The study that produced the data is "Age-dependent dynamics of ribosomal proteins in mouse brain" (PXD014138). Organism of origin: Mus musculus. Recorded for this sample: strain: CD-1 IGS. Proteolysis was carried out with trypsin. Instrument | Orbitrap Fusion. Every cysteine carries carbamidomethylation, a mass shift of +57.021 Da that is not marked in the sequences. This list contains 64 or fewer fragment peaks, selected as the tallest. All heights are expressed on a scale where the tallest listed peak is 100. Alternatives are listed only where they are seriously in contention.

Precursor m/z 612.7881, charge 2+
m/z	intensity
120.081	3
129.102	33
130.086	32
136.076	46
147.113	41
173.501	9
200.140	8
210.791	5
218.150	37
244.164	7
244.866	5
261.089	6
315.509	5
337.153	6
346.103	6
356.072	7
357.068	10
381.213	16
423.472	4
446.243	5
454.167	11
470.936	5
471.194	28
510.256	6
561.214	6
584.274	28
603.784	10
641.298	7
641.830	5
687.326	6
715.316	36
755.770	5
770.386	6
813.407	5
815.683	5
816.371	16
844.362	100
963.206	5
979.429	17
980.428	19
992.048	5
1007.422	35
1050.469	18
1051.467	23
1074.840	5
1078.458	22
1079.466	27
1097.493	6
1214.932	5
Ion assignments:
147.113: y1
218.150: y2
381.213: y3
510.256: y4
641.298: y5
471.194: b4
584.274: b5
715.316: b6
844.362: b7
1007.422: b8
1078.458: b9
129.102: y1-18
130.086: y1-17
200.140: y2-18
454.167: b4-17
687.326: a6
816.371: a7
979.429: a8
1050.469: a9
603.784: prec-18^2
261.089: internal ME
136.076: immonium Y
980.428: a8 13C
1051.467: a9 13C
1079.466: b9 13C
Candidate sequences:
1. [Formyl]-GRNDLMEYAK	0.80
Neutral mass: 1223.562 Da